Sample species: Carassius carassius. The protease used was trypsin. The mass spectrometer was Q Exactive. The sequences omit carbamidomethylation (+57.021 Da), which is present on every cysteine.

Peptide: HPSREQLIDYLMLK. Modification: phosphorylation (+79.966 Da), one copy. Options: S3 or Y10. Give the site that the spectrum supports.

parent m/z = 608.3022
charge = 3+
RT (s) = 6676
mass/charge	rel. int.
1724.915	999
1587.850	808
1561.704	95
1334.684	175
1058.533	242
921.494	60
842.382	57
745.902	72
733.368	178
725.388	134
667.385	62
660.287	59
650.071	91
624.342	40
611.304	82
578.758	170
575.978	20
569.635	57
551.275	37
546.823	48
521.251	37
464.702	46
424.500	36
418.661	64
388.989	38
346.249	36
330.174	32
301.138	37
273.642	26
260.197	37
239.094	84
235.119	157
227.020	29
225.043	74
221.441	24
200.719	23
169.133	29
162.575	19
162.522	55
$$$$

b7++ at 464.702, b9++ at 578.758 and y5 at 667.385: consistent with S3, not with Y10. With the modification at S3, the peptide reads HPS(ph)REQLIDYLMLK.

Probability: 99%
Labelled peaks: y2 = 260.20, y5 = 667.39, b2 = 235.12, b7++ = 464.70, b8++ = 521.25, b9++ = 578.76, b10++ = 660.29, y10-H2O++ = 624.34, y12-H3PO4++ = 745.90, y13-H3PO4 = 1587.85, b9-H3PO4 = 1058.53, b10-H3PO4++ = 611.30, b11-H3PO4 = 1334.68, b12-H3PO4++ = 733.37